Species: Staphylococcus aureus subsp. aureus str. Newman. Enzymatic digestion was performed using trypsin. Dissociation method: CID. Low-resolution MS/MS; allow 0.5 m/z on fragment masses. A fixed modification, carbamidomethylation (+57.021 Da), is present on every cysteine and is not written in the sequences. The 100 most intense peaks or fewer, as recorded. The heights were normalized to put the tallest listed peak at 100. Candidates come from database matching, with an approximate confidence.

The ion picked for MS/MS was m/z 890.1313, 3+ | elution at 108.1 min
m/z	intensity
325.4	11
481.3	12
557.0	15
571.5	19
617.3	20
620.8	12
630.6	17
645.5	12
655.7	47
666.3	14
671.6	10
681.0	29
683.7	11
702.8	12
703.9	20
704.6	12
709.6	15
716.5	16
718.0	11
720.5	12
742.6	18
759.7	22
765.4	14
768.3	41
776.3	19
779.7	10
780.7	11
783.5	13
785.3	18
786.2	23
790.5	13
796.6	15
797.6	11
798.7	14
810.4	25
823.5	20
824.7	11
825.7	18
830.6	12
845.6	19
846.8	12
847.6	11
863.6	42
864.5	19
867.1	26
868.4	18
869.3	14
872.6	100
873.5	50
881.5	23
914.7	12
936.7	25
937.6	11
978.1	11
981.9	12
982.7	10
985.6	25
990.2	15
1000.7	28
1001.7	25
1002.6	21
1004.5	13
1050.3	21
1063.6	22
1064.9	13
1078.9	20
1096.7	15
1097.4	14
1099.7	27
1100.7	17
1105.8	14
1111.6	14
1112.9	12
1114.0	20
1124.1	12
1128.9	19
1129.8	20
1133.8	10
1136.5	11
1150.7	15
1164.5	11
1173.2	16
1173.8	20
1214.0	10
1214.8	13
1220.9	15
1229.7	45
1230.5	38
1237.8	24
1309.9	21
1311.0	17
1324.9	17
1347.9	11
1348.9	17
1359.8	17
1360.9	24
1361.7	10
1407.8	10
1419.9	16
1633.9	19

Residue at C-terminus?
K, lysine.

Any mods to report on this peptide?
Yes. Modification list: a heavy SILAC label on R2 and a heavy SILAC label on K23.

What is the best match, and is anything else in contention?
YR[Label:13C(6)15N(4)]LQPENSTMEPIYLDNVAVIGK[Label:13C(6)15N(2)]
Reliability: 0.99
Lower-ranked matches: none

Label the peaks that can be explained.
y3 (325.4), b4 (571.5), y12++ (655.7), y8 (823.5), y8 isotope (824.7), b14++ (867.1), b15-H2O++ (914.7), y9 (936.7), y9 isotope (937.6), y10 (1099.7), y10 isotope (1100.7), y12 (1309.9), y12 isotope (1311.0)

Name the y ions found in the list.
y3, y8, y9, y10 and y12.

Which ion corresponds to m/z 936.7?
The ion y9 gives the peak at m/z 936.7; it corresponds to the last 9 residues (LDNVAVIGK), charge 1+.

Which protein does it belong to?
LexA repressor (lexA, A6QGP1), residues 177 to 199.

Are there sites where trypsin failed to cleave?
No missed cleavages.